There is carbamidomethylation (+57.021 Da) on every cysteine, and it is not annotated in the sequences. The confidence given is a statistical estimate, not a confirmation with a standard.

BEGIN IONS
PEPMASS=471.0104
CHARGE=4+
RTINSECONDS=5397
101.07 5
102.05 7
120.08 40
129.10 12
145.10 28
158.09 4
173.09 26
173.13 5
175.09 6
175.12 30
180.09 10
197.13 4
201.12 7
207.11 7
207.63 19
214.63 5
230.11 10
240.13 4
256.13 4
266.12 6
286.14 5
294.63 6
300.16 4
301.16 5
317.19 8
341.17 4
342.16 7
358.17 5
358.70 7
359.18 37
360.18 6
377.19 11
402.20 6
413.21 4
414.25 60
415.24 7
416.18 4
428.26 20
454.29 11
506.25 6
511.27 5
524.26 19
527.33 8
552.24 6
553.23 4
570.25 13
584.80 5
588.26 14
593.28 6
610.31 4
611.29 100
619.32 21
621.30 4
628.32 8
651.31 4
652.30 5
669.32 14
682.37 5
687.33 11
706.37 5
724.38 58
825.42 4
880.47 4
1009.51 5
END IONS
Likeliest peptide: TAFKPHE(+14.02)LTESVLPAAR [strong]
Modified residues: methylation on E7; Monoisotopic mass: 1880.0156 Da; Precursor mass error: -1.6 ppm; Explained intensity: 36%; Backbone bonds with an ion: 9 of 16; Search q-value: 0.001; Protein's organism: Saccharomyces cerevisiae; Precursor neutral mass: 1880.012 Da; Residues the ladder does not order: T1-A2, F3-H6, L8-E10
Marked peaks: 102.05 is Imm-E, 120.08 is Imm-F, 145.10 is a2+, 158.09 is y1-NH3+, 173.09 is b2+, 175.12 is y1+, 207.63 is y4++, 240.13 is internal PAA, 317.19 is y3+, 413.21 is b7++, 414.25 is y4+, 511.27 is b9-H2O++, 527.33 is y5+, 584.80 is b10++, 619.32 is b11-H2O++, 628.32 is b11++, 682.37 is b6+, 825.42 is b7+

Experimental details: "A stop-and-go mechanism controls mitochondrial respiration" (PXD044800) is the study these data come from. The material is from Saccharomyces cerevisiae. The sample: material: mitochondria. The protease here was trypsin. Instrument = Orbitrap Exploris 480.